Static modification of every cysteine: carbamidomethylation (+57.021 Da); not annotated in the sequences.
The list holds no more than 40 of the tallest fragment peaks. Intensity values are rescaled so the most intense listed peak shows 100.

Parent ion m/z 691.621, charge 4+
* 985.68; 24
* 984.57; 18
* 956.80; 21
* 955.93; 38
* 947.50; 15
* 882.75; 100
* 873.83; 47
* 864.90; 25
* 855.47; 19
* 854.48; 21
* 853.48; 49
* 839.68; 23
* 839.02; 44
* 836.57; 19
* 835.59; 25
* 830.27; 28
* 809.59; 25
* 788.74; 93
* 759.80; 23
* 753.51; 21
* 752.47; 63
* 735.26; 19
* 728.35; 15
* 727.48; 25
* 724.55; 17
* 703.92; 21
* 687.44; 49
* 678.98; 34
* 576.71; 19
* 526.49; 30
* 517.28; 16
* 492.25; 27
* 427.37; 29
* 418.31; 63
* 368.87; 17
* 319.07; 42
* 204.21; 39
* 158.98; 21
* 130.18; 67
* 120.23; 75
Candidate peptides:
  QLRPAWTFSTGLLNGHEGAPLVVDGK, near certain, 99%
Calculated monoisotopic mass: 2762.4504 Da; Intensity explained: 64%; Bond coverage: 12 of 25; Precursor neutral mass: 2762.455 Da; Stretches of unproven order: Q1-W6, L12-H16, E17-A19, P20-L21, G25-K26
Matched peaks: 120.23 -> Imm-F; 158.98 -> Imm-W; 204.21 -> y2; 319.07 -> y3; 418.31 -> y4; 427.37 -> b7²⁺; 517.28 -> y5; 687.44 -> parent-H2O⁴⁺; 727.48 -> y7; 728.35 -> y7+i; 752.47 -> b6; 753.51 -> b6+i; 759.80 -> y15²⁺; 788.74 -> y16²⁺; 835.59 -> b7-H2O or y24-H2O³⁺; 839.02 -> y17²⁺; 853.48 -> b7; 854.48 -> b7+i; 882.75 -> y18²⁺; 955.93 -> y19²⁺; 984.57 -> y10

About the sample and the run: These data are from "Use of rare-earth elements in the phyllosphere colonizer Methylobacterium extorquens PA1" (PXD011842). Sample from Methylorubrum extorquens PA1. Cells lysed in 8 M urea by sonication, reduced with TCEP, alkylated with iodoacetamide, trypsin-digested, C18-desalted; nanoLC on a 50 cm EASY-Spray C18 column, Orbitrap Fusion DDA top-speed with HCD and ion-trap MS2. The peptides result from digestion with trypsin. Fragmentation by HCD; spectra measured on Orbitrap Fusion. Fragment tolerance: 0.5 m/z.